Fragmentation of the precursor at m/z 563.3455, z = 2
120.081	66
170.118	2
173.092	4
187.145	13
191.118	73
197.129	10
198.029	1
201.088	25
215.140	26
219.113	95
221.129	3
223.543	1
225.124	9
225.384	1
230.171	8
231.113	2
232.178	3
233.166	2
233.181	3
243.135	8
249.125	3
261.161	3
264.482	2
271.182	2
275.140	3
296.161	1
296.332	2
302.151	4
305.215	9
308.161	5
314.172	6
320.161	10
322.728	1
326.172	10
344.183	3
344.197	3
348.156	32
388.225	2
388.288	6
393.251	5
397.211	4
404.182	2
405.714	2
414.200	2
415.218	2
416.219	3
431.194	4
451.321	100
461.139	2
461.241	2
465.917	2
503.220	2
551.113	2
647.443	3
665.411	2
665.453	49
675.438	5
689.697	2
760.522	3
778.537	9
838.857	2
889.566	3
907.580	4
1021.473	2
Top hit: FAELTLK(tmtpro), 0.80
Measured neutral mass: 1124.676 Da
Fragment ions: 451.321: y(1), 219.113: b(2), 191.118: a(2), 120.081: F immonium, 665.453: y(3), 348.156: b(3), 215.140: int. LT, 201.088: int. AE, 187.145: int. LT-CO, 197.129: int. LT-H2O, 320.161: a(3), 326.172: int. ELT-H2O, 778.537: y(4), 305.215: intact tag, 225.124: int. EL-H2O, 243.135: int. EL, 314.172: int. AEL, 907.580: y(5), 173.092: int. AE-CO, 647.443: y(3)-H2O, 889.566: y(5)-H2O, 344.183: int. ELT, 760.522: y(4)-H2O, 461.241: b(4), 415.218: int. AELT, 296.161: int. AEL-H2O

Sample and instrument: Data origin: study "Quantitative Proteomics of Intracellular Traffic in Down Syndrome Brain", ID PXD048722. Sample species: Mus musculus. Conditions of this sample: strain: Ts65Dn x B6C3F1 offspring; material: cerebral cortex synaptic fraction; extract: Triton-insoluble synaptic fraction. Peptides were produced with trypsin as the protease. Note that the instrument was Orbitrap Fusion.